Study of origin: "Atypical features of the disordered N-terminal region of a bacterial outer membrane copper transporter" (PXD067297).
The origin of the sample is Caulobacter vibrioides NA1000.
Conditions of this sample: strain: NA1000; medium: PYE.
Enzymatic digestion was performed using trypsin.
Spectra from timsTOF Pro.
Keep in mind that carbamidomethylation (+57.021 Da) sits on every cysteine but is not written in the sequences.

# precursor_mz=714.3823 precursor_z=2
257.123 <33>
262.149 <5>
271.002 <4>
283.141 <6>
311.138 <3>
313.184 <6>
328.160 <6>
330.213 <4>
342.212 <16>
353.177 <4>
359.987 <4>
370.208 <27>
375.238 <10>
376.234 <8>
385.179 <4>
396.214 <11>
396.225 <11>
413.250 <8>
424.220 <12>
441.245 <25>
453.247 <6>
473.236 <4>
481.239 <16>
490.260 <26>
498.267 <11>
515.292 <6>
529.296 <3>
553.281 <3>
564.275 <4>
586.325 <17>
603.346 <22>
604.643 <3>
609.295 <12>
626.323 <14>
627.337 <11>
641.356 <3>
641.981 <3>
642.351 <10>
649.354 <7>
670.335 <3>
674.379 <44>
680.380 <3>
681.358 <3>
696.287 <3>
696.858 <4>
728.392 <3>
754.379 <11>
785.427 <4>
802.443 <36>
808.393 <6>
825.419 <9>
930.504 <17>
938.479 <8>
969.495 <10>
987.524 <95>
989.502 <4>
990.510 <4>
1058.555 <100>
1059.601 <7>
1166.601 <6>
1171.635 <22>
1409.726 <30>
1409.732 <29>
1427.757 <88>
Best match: AGQLAGQQALDLSR
Confidence: 0.99
PTMs: none | Molecular formula: C59H102N20O21 | Calculated monoisotopic mass: 1426.7528 Da | Explained intensity: 78% | Protein's organism: Caulobacter vibrioides | Neutral mass: 1426.750 Da | Order not fixed by the main ion series: A1-Q3, S13-R14
Fragment annotation: y2 +SR = 262.149; y3 +L = 375.238; y4 +D = 490.260; y5 +L = 603.346; y6 +A = 674.379; y7 +Q = 802.443; y8 +Q = 930.504; y9 +G = 987.524; y10 +A = 1058.555; y11 +L = 1171.635; y11^2 = 586.325; b3 +AGQ = 257.123; b4 +L = 370.208; b5 +A = 441.245; b6 +G = 498.267; b7 +Q = 626.323; b8 +Q = 754.379; b9 +A = 825.419; b12 +LDL = 1166.601; y4-NH3 = 473.236; y7-NH3 = 785.427; y9-H2O = 969.495; y12-H2O^2 = 641.356; b4-NH3 = 353.177; b5-NH3 = 424.220; b6-NH3 = 481.239; b7-NH3 = 609.295; b9-NH3 = 808.393; a4 = 342.212; a5 = 413.250; precursor = 1427.757; int QLA = 313.184; int QQA = 328.160; int AGQQ = 385.179